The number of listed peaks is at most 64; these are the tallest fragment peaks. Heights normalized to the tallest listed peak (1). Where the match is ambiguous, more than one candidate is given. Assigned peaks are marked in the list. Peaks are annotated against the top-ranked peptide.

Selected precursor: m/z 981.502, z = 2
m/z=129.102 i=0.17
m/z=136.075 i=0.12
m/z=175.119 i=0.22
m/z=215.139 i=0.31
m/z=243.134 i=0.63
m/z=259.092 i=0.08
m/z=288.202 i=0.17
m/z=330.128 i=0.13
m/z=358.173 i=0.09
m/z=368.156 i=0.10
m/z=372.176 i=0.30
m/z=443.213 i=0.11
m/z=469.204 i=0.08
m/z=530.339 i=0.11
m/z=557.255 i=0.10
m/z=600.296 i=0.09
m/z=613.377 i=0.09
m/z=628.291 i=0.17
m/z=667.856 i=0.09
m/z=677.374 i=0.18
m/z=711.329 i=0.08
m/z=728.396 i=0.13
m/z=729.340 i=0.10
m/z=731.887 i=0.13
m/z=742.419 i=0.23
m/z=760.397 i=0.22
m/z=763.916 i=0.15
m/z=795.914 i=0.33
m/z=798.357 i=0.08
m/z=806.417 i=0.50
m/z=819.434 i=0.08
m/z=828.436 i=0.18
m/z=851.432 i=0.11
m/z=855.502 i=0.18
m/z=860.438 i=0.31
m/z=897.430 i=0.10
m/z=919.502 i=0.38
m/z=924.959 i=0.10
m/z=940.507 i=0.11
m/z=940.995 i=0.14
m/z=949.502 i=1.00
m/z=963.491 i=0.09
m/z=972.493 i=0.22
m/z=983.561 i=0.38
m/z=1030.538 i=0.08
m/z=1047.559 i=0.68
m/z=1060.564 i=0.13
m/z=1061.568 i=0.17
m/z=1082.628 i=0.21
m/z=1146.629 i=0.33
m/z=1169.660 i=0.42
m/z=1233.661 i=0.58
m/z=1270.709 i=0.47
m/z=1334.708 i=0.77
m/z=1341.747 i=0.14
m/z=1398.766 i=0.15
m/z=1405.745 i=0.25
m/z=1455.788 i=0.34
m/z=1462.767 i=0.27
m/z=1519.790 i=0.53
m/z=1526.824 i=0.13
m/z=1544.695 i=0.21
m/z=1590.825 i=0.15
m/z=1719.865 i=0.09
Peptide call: no peptide assigned
Neutral mass: 1960.989 Da

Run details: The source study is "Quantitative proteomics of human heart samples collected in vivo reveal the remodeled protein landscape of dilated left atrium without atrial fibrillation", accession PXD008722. Origin (species): Homo sapiens. Deep label-free proteomics of cardiac biopsies taken during mitral valve surgery from patients with mitral valve regurgitation and dilated left atrium but no atrial fibrillation, comparing right atrium, left atrium and left ventricle. These runs cover only right atrial biopsies from three individuals, each pre-fractionated into 12 high-pH fractions. The sample: material: right atrium biopsy; clinical group: mitral valve regurgitation; fraction: 9. The protein sample was treated with trypsin for digestion. Fragmentation: HCD; instrument: Q Exactive.